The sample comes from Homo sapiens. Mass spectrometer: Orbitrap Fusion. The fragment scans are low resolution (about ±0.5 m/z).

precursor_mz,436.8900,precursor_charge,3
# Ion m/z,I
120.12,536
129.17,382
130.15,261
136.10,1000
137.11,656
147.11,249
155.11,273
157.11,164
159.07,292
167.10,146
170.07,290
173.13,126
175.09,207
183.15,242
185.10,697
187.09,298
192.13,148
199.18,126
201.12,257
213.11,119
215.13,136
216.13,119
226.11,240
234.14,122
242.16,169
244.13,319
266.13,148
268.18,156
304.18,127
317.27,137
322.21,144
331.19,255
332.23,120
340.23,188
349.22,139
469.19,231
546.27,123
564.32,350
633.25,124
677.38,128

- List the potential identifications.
  PQNEYIELHR(+10)
Probability correct: 99%

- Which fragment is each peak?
  immonium Y: 136.10
y1-H2O: 167.10
y1: 185.10
b2: 226.11
y2-H2O: 304.18
y2: 322.21
b3: 340.23
b4: 469.19
y4-H2O: 546.27
y4: 564.32
y5: 677.38

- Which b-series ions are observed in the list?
  b2, b3 and b4.

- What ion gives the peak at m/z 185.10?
  m/z 185.10, ion y1, the last residue (R), charge 1+.

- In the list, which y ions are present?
  y1, y2, y4 and y5.

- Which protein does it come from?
  Ribosome biogenesis protein NSA2 homolog (NSA2, O95478), residues 2 to 11.